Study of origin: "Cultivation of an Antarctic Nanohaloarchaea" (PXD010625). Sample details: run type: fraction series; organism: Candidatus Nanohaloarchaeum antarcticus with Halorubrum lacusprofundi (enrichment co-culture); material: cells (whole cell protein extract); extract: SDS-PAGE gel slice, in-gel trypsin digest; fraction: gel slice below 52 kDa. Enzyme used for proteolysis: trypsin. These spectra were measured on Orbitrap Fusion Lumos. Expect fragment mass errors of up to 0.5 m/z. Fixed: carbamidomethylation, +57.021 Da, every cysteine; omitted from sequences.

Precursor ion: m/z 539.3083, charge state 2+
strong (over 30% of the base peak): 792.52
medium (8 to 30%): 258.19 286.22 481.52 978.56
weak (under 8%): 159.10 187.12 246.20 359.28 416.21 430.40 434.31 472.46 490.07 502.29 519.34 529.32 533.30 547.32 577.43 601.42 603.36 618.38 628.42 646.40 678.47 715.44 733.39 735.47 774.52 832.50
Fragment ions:
- y2 +VK, 246.20
- y3 +I, 359.28
- y4 +A, 430.40
- y5 +F, 577.43
- y6 +T, 678.47
- y7 +G, 735.47
- y8 +G, 792.52
- y9 +W, 978.56
- y9++, 490.07
- b2 +VW, 286.22
- b8, 832.50
- y8-H2O, 774.52
- a2, 258.19
- immonium W, 159.10
Top candidate: VWGGTFAIVK, probability 99%
Mods: none
Precursor mass error: +0.2 ppm
Share of listed intensity explained: 72%
Bonds covered: 8 of 9
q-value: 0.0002
Precursor neutral mass: 1076.602 Da
Residues whose order the peaks leave open: V9-K10